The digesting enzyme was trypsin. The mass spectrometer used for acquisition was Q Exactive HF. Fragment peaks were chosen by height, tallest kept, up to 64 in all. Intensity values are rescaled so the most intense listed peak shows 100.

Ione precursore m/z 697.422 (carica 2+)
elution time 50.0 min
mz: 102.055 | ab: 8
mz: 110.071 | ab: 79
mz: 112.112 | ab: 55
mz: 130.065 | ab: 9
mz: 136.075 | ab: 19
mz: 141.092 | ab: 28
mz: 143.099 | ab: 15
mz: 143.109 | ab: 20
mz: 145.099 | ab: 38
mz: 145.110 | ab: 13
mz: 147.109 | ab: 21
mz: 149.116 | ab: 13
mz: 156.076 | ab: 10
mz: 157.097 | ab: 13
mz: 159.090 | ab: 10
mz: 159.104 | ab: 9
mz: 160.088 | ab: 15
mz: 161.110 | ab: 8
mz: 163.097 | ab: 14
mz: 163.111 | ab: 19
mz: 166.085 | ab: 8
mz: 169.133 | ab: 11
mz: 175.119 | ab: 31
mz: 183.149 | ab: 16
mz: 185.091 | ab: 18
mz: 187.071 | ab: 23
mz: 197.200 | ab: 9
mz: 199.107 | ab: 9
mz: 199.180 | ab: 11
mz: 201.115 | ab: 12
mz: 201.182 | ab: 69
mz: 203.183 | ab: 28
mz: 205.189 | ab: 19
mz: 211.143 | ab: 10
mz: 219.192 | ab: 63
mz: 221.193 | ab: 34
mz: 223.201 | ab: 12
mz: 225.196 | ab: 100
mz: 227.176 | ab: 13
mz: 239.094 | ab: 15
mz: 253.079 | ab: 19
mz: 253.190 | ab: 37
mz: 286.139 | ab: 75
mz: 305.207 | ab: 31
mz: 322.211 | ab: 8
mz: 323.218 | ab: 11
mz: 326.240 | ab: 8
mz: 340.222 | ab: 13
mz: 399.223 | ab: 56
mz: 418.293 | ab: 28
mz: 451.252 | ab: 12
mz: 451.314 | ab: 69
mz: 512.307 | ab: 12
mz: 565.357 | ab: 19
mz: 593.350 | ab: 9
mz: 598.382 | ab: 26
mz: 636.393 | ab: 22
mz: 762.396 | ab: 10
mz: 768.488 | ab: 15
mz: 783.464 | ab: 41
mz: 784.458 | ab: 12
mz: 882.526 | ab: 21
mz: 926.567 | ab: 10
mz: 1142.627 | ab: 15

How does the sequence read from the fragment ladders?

The uncharged mass of the precursor at m/z 697.422 (2+) is 1392.829 Da.

The y-ion series, read from the C-terminus, with a start of 19.018 (water plus a proton):
y1 451.314: +432.296 = K(+304.21)
y2 565.357: +114.043 = N
y3 636.393: +71.036 = A
y4 783.464: +147.071 = F
y5 882.526: +99.062 = V
Delta mass, final y ion to intact peptide (MH+): 511.31 = a gap that this step does not resolve

Here is the b series, read from the N-terminus and starting from a proton (1.007):
b? 187.071: +186.064 = tentatively W, or A + D, or E + G, order unknown
b? 286.139: +99.068 = V
b? 399.223: +113.084 = L/I
b? 512.307: +113.084 = L/I

Partial sequence: [186.064]VLLVFANK(+304.21). L = Leu or Ile.

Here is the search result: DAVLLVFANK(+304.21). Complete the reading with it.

Gap 186.064 -> DA (186.064)
The peptide's calculated mass is 1392.828 Da.

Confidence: 99%
Peak assignments:
* 451.314 = y1+ +K(+304.21)
* 565.357 = y2+ +N
* 636.393 = y3+ +A
* 783.464 = y4+ +F
* 882.526 = y5+ +V
* 187.071 = b2+ +DA
* 286.139 = b3+ +V
* 399.223 = b4+ +L
* 512.307 = b5+ +L
* 326.240 = internal VLL